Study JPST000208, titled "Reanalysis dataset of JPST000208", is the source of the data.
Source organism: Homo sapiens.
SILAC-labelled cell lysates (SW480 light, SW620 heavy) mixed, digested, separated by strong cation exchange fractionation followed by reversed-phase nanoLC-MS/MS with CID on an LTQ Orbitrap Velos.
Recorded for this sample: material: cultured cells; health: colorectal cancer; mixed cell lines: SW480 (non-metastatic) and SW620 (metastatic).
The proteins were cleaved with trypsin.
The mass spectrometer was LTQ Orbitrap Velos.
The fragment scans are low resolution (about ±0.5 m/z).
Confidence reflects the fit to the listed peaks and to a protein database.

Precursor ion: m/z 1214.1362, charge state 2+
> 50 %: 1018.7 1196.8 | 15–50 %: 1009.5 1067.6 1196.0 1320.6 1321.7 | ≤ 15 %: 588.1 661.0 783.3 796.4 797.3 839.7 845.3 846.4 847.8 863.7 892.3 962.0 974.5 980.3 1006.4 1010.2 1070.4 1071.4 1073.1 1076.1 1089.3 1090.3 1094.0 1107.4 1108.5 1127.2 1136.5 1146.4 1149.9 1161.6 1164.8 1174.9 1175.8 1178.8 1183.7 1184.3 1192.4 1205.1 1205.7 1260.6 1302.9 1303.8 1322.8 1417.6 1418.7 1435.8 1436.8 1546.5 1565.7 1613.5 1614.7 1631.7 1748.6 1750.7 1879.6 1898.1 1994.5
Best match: EFDLTKEEDLAALRHEIELR (firm, 99%)
PTMs: none
Calculated monoisotopic mass: 2426.2442 Da
Error: +5.6 ppm
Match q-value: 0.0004
Taxon: Homo sapiens
Neutral mass: 2426.258 Da
Order not shown by the fragments: E1-F2, T5-E8, L10-A11, A12-R14, H15-R20
Labelled peaks: 588.1 [b5-H2O+]; 661.0 [y11++]; 796.4 [y6+]; 797.3 [y6+ isotope]; 845.3 [b7-H2O+]; 846.4 [b7-NH3+]; 962.0 [y16++]; 974.5 [b8-H2O+]; 1009.5 [y17-H2O++]; 1018.7 [y17++]; 1067.6 [y18-H2O++ or y18-NH3++]; 1076.1 [y18++]; 1089.3 [b9-H2O+]; 1107.4 [b9+]; 1108.5 [b9+ isotope]; 1136.5 [y9+]; 1192.4 [a10+]; 1205.1 [precursor-H2O++]; 1320.6 [y11+]; 1321.7 [y11+ isotope]; 1417.6 [y12-H2O+]; 1418.7 [y12-NH3+]; 1435.8 [y12+]; 1436.8 [y12+ isotope]; 1614.7 [b14-NH3+]; 1631.7 [b14+]; 1750.7 [b15-H2O+]